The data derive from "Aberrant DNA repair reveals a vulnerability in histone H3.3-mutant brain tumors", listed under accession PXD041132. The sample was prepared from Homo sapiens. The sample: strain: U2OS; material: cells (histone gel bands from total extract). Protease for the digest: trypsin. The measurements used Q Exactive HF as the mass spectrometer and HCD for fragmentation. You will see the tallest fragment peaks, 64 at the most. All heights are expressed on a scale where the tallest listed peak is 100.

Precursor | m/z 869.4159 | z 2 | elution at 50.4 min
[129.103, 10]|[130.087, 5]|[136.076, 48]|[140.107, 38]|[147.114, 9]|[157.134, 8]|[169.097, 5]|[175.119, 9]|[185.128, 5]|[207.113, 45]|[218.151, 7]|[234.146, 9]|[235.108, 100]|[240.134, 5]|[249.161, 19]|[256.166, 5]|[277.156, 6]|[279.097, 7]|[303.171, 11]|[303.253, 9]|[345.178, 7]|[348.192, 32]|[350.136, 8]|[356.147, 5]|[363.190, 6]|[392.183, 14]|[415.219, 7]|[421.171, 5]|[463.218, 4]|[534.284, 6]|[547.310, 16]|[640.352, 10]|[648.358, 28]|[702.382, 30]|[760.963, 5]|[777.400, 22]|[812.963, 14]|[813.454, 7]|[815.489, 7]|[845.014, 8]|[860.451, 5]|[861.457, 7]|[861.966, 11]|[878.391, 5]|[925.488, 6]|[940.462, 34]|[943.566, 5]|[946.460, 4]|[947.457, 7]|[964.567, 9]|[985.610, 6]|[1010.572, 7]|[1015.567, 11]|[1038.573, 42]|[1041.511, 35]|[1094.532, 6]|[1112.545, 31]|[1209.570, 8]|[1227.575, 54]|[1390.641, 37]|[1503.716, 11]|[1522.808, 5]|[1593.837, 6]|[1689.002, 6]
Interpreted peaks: 147.114 y1, 234.146 y2, 363.190 y3, 547.310 y4, 648.358 y5, 777.400 y6, 940.462 y7, 1041.511 y8, 1112.545 y9, 1227.575 y10, 1390.641 y11, 1503.716 y12, 235.108 b2, 348.192 b3, 129.103 y1-H2O, 130.087 y1-NH3, 345.178 y3-H2O, 1094.532 y9-H2O, 1209.570 y10-H2O, 207.113 a2, 157.134 internal AL-CO, 185.128 internal AL, 249.161 internal LY-CO, 277.156 internal LY, 279.097 internal YD, 350.136 internal YDA, 392.183 internal LYD, 415.219 internal ETK(prop), 463.218 internal ALYD, 136.076 immonium Y
Peptide: YALYDATYETK(prop)ESK (90%)
Mods: propionylation on K11
Precursor mass error: +1.6 ppm
Bonds covered: 12 of 13
Observed mass: 1736.817 Da
Residues the ladder does not order: Y1-A2